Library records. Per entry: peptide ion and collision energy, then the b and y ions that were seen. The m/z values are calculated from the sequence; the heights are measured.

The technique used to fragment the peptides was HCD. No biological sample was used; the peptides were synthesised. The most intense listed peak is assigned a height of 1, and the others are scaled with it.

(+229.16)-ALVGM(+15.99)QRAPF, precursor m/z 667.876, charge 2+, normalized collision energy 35
263.139;1.000 y2+
301.207;0.780 b1+
334.176;0.110 y3+
414.291;0.770 b2+
490.277;0.060 y4+
501.292;0.370 b7++
513.360;0.580 b3+
536.810;0.160 b8++
570.381;0.310 b4+
585.337;0.030 b9++
618.336;0.180 y5+
717.417;0.090 b5+
822.393;0.090 y7+
921.461;0.070 y8+
1034.545;0.090 y9+

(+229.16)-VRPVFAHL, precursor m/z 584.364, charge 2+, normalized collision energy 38
269.161;1.000 y2+
329.239;0.110 b1+
340.198;0.120 y3+
414.768;0.220 b5++
450.287;0.530 b6++
485.340;0.140 b2+
487.266;0.050 y4+
518.816;0.910 b7++
681.461;0.050 b4+
683.388;0.060 y6+
828.529;0.280 b5+
839.489;0.050 y7+
899.566;0.790 b6+

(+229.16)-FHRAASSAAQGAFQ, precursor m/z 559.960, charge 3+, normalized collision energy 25
147.076;0.270 y1+
294.145;0.220 y2+
422.203;0.010 y4+
529.291;0.020 b8++
564.809;0.070 b9++
628.839;0.110 b10++
657.349;0.290 b11++
692.868;1.000 b12++
766.402;0.440 b13++

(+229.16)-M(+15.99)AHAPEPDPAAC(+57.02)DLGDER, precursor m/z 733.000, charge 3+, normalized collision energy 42
175.119;0.260 y1+
293.154;0.550 b3++
304.162;1.000 y2+
328.673;0.190 b4++
377.206;0.150 b1+
419.188;0.020 y3+
441.721;0.070 b6++
448.243;0.160 b2+
476.210;0.060 y4+
547.761;0.040 b8++
552.243;0.040 y10++
585.302;0.220 b3+
589.294;0.320 y5+
656.339;0.140 b4+
704.321;0.060 y6+
864.352;0.070 y7+
882.434;0.010 b6+
935.389;0.100 y8+
1006.426;0.080 y9+
1103.479;0.250 y10+
1218.505;0.010 y11+
1315.558;0.020 y12+

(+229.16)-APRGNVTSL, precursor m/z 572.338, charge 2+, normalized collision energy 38
132.102;0.340 y1+
219.134;1.000 y2+
301.207;0.770 b1+
306.195;0.090 b4++
320.182;0.190 y3+
363.216;0.390 b5++
398.260;0.070 b2+
412.751;0.240 b6++
463.274;0.720 b7++
506.790;0.770 b8++
554.361;0.080 b3+
590.314;0.020 y6+
611.383;0.040 b4+
725.426;0.060 b5+
746.416;0.020 y7+
824.494;0.060 b6+
843.468;0.370 y8+
925.542;0.080 b7+
1012.574;0.030 b8+

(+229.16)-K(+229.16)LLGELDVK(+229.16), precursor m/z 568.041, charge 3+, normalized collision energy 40
294.218;0.380 b1++
350.760;0.470 b2++
376.276;0.530 y1+
407.302;0.330 b3++
435.812;0.210 b4++
475.344;0.640 y2+
500.334;0.580 b5++
556.876;0.120 b6++
587.428;0.180 b1+
590.371;0.420 y3+
614.389;1.000 b7++
663.924;0.060 b8++
700.512;0.090 b2+
703.455;0.250 y4+
813.596;0.070 b3+
832.498;0.070 y5+
870.618;0.050 b4+
889.519;0.410 y6+
999.660;0.150 b5+
1002.603;0.160 y7+
1112.744;0.030 b6+
1115.687;0.150 y8+
1227.771;0.230 b7+
1326.840;0.030 b8+

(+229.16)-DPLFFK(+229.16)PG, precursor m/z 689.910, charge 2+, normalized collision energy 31
173.092;0.040 y2+
345.197;1.000 b1+
442.250;0.020 b2+
517.815;0.030 y7++
530.350;0.110 y3+
555.334;0.080 b3+
603.868;0.940 b6++
652.394;0.050 b7++
677.418;0.110 y4+
702.402;0.100 b4+
824.487;0.070 y5+
849.471;0.050 b5+
937.571;0.010 y6+
1034.624;0.290 y7+

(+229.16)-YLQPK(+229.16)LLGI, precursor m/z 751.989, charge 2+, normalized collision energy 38
189.123;0.020 y2+
393.234;0.900 b1+
499.334;0.040 y7++
506.318;0.660 b2+
544.847;0.740 b5++
601.389;0.800 b6++
634.376;1.000 b3+
657.931;0.560 b7++
686.442;0.230 b8++
772.549;0.060 y5+
869.602;0.930 y6+
997.661;0.150 y7+
1110.745;0.140 y8+